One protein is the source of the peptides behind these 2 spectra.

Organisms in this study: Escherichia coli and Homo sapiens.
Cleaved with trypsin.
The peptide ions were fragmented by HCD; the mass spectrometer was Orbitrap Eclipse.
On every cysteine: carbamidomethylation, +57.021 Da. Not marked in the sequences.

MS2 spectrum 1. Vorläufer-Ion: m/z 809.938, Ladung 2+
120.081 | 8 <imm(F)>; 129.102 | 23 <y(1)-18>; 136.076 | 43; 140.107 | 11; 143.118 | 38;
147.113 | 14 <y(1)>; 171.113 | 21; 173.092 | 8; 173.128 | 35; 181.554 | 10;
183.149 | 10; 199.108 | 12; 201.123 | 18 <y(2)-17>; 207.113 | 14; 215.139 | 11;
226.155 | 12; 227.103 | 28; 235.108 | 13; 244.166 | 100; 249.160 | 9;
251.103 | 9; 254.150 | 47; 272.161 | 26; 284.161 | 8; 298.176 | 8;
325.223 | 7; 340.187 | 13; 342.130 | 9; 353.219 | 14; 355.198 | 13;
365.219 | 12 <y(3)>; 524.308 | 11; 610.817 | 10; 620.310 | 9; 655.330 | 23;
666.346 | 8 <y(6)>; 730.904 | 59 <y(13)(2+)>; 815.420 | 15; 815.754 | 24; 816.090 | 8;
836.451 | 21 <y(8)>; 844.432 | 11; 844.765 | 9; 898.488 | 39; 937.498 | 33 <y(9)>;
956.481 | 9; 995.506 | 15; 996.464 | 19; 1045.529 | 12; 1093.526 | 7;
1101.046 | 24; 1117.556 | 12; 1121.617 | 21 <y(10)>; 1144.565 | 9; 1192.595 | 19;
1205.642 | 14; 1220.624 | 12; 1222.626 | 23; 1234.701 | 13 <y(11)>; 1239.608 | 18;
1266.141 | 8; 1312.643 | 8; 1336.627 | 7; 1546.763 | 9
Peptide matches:
  SAPELK(prop)TGISDVFAK (90%)

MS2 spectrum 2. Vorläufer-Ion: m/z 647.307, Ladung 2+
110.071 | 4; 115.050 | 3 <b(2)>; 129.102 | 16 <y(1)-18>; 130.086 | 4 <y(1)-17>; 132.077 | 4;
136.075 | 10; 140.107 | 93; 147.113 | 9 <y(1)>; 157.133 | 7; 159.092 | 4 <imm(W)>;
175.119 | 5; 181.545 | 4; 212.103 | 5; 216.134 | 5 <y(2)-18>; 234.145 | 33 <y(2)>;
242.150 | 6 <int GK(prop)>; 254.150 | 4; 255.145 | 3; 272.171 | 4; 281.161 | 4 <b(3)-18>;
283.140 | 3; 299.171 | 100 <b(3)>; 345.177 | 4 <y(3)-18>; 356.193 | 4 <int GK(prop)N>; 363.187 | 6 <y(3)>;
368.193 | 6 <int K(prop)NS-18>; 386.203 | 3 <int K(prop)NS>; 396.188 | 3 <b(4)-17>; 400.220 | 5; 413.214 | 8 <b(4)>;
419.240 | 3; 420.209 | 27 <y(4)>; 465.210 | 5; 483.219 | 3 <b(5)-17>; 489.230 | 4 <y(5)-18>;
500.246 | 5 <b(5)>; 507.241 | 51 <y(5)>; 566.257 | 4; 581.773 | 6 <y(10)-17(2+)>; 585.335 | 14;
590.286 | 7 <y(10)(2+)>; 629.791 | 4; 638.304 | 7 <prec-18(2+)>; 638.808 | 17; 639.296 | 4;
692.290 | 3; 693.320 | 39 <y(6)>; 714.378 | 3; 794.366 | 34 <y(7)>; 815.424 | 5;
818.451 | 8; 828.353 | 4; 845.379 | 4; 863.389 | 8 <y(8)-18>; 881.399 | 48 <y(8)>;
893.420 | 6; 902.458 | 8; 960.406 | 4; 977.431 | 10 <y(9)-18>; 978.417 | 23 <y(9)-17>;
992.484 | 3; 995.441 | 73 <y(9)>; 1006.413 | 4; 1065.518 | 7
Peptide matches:
  GGK(prop)NSTWSGESK (90%)

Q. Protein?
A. Nucleolin (NCL, P19338, Homo sapiens).

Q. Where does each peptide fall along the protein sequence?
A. SAPELKTGISDVFAK (319-333), GGKNSTWSGESK (475-486).

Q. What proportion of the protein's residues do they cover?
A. Coverage 4% (27/710 residues).